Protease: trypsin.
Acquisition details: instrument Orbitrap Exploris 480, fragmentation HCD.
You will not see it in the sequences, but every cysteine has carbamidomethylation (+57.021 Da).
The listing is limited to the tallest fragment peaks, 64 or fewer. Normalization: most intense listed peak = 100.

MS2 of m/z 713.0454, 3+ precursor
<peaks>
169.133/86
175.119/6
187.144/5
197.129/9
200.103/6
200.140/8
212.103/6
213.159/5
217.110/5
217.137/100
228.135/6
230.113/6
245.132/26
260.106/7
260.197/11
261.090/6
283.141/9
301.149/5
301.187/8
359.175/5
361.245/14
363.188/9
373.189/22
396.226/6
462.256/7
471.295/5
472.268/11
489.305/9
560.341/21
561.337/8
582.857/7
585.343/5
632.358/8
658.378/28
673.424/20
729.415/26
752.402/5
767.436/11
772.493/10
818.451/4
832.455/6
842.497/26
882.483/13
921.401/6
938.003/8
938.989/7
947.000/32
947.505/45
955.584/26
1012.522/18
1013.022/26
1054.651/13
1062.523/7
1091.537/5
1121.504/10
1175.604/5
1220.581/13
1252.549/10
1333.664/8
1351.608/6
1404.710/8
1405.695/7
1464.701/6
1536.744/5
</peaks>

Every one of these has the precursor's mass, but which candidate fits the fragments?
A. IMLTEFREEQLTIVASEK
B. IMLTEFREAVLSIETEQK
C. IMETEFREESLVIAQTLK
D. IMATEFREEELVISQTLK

Final answer: C, IMETEFREESLVIAQTLK. How many b and y ions match? 4 for A, 6 for B, 13 for C and 6 for D.

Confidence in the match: secure, 99%
Peak assignments: [(200.103, "internal AQ"), (212.103, "internal QT-18"), (213.159, "internal LV"), (217.137, "a(2)"), (230.113, "internal QT"), (245.132, "b(2)"), (260.197, "y(2)"), (261.090, "internal ME"), (283.141, "internal AQT-18"), (301.149, "internal AQT"), (361.245, "y(3)"), (471.295, "y(4)-18"), (489.305, "y(4)"), (560.341, "y(5)"), (673.424, "y(6)"), (767.436, "y(13)^2"), (772.493, "y(7)"), (882.483, "y(15)^2"), (938.003, "y(16)-18^2"), (947.000, "y(16)^2"), (947.505, "y(16)^2 13C"), (955.584, "y(9)-17"), (1012.522, "y(17)^2"), (1013.022, "y(17)^2 13C"), (1252.549, "b(10)"), (1464.701, "b(12)")]
Further peaks fit a co-eluting peptide: LMQVLLAPVVSEK, 2+, precursor 713.92. Ions: y(3) 363.188, b(3) 373.189, y(4) 462.256, b(5) 585.343, y(6) 658.378, y(7) 729.415, y(8) 842.497, y(10) 1054.651